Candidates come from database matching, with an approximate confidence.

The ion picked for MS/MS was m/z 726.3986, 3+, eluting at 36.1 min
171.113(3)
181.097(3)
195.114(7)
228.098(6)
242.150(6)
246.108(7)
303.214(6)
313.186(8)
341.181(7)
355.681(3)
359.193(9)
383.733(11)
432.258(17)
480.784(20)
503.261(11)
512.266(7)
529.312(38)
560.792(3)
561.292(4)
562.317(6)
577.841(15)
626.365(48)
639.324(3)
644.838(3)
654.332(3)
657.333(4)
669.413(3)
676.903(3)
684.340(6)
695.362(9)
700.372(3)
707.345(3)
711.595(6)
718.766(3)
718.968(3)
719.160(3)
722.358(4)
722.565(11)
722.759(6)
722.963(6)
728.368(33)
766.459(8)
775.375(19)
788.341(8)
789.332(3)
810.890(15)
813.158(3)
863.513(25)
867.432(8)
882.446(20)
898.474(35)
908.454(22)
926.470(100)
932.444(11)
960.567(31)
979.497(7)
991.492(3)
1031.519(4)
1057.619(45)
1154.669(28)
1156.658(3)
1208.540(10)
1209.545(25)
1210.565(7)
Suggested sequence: (carb)-TRSAPTAPTPPPPPPPATPRK, confident, 99%
Mass error: -0.6 ppm; Intensity explained: 67%; Bond coverage: 10 of 20; Source protein: Zinc finger MYM-type protein 3 (ZMYM3, Q14202); Position in protein: 809-829; Measured neutral mass: 2176.174 Da; Order not shown by the fragments: T1-T6, P8-T9, P16-P19, R20-K21
Fragment ions:
  303.21 y2
  669.41 y6
  766.46 y7
  383.73 y7++
  863.51 y8
  432.26 y8++
  960.57 y9
  480.78 y9++
  1057.62 y10
  529.31 y10++
  1154.67 y11
  577.84 y11++
  626.37 y12++
  657.33 b6
  728.37 b7
  926.47 b9
  512.27 b10++
  560.79 b11++
  639.32 b6-H2O
  355.68 b7-H2O++
  908.45 b9-H2O
  503.26 b10-H2O++
  700.37 a7
  898.47 a9
  195.11 internal-PP
  341.18 internal-APTA
  561.29 b11++ M+1

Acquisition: Organism: Homo sapiens. Recorded for this sample: strain: U2OS; treatment: hydroxyurea; time: 24 h; extract: His10-SUMO-2 conjugate purification (denaturing). The proteins were cleaved with trypsin. The fragmentation method was HCD.